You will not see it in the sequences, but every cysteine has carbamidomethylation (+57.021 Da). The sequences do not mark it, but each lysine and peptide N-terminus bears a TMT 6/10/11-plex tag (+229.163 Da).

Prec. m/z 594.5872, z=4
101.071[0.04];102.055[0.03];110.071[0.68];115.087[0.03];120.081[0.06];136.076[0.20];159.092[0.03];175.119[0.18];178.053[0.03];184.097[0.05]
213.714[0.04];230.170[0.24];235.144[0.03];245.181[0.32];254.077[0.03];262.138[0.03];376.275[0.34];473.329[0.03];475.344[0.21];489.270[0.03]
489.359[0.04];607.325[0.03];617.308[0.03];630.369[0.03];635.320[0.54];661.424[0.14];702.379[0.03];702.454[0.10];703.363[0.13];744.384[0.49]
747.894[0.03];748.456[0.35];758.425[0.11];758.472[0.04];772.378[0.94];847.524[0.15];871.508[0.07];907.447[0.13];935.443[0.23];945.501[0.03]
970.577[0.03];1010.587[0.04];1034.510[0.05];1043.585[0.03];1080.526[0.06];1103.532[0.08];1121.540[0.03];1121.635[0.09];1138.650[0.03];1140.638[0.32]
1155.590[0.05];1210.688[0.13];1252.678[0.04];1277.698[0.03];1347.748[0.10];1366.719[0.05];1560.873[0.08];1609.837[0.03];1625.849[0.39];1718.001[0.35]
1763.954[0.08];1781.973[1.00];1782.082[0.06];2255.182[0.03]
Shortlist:
1) TLEGQLVQHPGPGIPRPGHR: probable
Modified residues: only the fixed ones
Chemical formula: C102[13C]4H172N33[15N]O28
Calculated monoisotopic mass: 2374.3185 Da
Precursor mass error: +0.5 ppm
Share of listed intensity explained: 19%
Bond coverage: 8 of 19
Organism: Homo sapiens
Measured neutral mass: 2374.320 Da
Labelled peaks: 110.071 = H immonium | 1140.638 = y11 | 230.170 = tag ion | 175.119 = y1 | 758.425 = b5 | 871.508 = b6 | 101.071 = Q immonium | 1043.585 = y10 | 702.379 = y6-NH3 | 970.577 = b7 | 630.369 = b4 | 102.055 = E immonium | 1277.698 = y12

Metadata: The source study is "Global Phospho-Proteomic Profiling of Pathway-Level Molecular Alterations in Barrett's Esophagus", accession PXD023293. Source organism: Homo sapiens. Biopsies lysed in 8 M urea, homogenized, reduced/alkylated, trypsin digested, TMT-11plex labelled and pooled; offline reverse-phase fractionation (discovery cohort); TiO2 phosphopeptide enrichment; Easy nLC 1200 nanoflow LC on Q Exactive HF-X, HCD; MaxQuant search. Sample conditions: material: esophageal biopsy; multiplexed: Barrett's esophagus, paired adjacent normal and non-Barrett's control biopsies. The protease here was trypsin. Instrument | Q Exactive HF-X. Charge deconvolution was applied to those fragments whose charge was readable.